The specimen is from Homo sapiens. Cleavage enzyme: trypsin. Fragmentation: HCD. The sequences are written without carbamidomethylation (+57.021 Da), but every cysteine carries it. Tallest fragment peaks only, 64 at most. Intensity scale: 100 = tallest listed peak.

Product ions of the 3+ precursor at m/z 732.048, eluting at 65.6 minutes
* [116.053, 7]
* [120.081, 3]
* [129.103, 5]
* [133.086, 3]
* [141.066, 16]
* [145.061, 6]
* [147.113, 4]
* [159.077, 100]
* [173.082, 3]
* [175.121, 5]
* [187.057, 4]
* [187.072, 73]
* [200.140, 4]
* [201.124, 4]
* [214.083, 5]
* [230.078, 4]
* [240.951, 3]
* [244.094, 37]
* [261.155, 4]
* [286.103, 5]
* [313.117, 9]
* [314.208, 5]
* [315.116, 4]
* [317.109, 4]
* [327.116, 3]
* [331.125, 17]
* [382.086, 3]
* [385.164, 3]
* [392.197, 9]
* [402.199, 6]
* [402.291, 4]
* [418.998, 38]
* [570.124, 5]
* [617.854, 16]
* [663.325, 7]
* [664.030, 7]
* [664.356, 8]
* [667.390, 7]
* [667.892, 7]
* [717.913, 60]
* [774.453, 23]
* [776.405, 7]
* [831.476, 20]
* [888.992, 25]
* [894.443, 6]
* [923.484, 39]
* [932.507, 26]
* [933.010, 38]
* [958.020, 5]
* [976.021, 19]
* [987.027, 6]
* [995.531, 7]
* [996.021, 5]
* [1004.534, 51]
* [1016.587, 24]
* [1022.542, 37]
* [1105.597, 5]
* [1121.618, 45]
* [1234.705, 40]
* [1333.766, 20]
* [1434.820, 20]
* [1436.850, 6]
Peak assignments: 159.08 [a2] | 187.07 [b2] | 717.91 [y12++] | 1004.53 [y18++] | 1121.62 [y9] | 1234.71 [y10] | 923.48 [y7] | 933.01 [y16++ M+1] | 244.09 [b3] | 1022.54 [y8] | 932.51 [y16++] | 888.99 [y15++] | 774.45 [y13++] | 831.48 [y14++] | 1434.82 [y12] | 1333.77 [y11] | 976.02 [y17++] | 331.13 [b4] | 617.85 [y10++] | 313.12 [b4-H2O] | 392.20 [y3] | 995.53 [y18-H2O++] | 667.89 [y11++ M+1] | 663.33 [y5] | 667.39 [y11++] | 776.41 [y6] | 145.06 [GS internal] | 996.02 [y18-NH3++] | 314.21 [ITV internal] | 129.10 [y1-H2O] | 201.12 [TV internal] | 230.08 [DN internal] | 147.11 [y1] | 317.11 [SDN internal] | 261.16 [y2] | 120.08 [F immonium]
Peptide: DAGSSDNITVIVVFLRDMNK, 0.99
Modified residues: none
Molecular formula: C94H156N26O32S
Intensity explained: 81%
Bond coverage: 17 of 19
Protein: Protein phosphatase 1E (PPM1E, Q8WY54)
Position in protein: 474-493
Species: Homo sapiens
Observed mass: 2193.122 Da